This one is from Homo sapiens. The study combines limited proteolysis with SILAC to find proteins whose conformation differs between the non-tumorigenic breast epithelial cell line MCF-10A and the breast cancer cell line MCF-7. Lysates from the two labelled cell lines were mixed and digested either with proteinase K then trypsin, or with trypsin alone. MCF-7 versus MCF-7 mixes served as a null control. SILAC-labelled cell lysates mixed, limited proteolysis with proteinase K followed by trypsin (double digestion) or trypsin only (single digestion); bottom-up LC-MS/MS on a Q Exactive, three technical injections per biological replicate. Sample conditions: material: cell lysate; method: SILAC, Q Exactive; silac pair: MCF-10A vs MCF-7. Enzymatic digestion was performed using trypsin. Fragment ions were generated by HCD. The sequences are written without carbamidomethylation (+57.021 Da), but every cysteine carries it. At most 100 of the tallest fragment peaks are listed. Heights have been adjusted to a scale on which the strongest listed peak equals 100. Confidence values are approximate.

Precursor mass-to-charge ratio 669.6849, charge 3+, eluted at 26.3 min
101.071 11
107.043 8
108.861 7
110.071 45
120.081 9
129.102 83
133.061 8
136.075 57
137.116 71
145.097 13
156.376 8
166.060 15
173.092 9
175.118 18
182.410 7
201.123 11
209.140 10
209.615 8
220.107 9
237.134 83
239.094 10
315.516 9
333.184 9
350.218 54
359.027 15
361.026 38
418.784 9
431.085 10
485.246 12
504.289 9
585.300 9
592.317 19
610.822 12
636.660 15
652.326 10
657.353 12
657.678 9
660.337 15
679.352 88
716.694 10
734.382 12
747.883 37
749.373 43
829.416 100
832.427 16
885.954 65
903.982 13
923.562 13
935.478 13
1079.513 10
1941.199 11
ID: VHIYHHTGNNTFRVVGR
Assignment confidence: 90%
PTMs: none
Molecular formula: C89H135N31O23
Calculated mass: 2006.0347 Da
Precursor error: -0.9 ppm
Share of listed intensity explained: 50%
Bonds covered: 7 of 16
Observed mass: 2006.033 Da
Order not fixed by the main ion series: T7-G16
Fragment ions:
  110.071 immonium H
  120.081 immonium F
  136.075 immonium Y
  175.118 y1
  209.140 a2
  237.134 b2
  350.218 b3
  504.289 int(TFRV)
  610.822 y11 2+
  636.660 y16 3+
  679.352 y12 2+
  747.883 y13 2+
  829.416 y14 2+
  885.954 y15 2+